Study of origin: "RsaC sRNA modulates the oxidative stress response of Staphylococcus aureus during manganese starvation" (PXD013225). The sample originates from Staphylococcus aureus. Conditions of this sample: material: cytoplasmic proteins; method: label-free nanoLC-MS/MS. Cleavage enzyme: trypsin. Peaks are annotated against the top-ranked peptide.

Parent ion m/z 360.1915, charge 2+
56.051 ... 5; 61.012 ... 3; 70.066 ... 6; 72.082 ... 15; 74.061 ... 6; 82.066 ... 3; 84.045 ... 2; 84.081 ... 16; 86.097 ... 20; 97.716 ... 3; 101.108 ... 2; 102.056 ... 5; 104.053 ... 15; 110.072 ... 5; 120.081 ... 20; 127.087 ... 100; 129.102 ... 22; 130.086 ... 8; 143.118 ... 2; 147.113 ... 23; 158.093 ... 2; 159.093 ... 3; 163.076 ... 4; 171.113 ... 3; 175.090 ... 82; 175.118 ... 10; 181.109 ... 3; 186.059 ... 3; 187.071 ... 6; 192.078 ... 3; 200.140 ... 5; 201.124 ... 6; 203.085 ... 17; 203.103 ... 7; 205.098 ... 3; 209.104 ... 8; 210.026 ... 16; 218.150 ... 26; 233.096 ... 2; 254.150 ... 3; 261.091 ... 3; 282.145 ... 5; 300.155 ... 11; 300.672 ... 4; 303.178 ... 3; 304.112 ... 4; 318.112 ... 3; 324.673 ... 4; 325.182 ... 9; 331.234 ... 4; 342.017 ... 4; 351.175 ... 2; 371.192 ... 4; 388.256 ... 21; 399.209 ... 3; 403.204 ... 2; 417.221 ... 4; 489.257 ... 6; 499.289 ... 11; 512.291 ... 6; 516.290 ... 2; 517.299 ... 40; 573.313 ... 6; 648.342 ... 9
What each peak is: a2 at 175.090, y5 at 517.299, y2 at 218.150, y1 at 147.113, y1-H2O at 129.102, y4 at 388.256, imm. L/I at 86.097, b2 at 203.085, imm. K-NH3 at 84.081, imm. M at 104.053, y5-H2O at 499.289, int. EGL at 300.155, y6 at 648.342, y1-NH3 at 130.086, y2-NH3 at 201.124, int. EG at 187.071, int. EGL-H2O at 282.145, y2-H2O at 200.140, imm. E at 102.056, y3 at 331.234, int. EGLA at 371.192, y6++ at 324.673, int. ME at 261.091, int. GL at 171.113, int. MEG at 318.112, int. ME-CO at 233.096, int. GL-CO at 143.118, imm. E-H2O at 84.045, imm. K at 101.108
Top hit: AMEGLAK
P(correct): 0.99
Mods: none
Chemical formula: C30H54N8O10S
Precursor error: +0.1 ppm
Cleavages seen: 6 of 6
From protein: Orotidine 5'-phosphate decarboxylase (pyrF, P65595)
Residues whose order the peaks leave open: none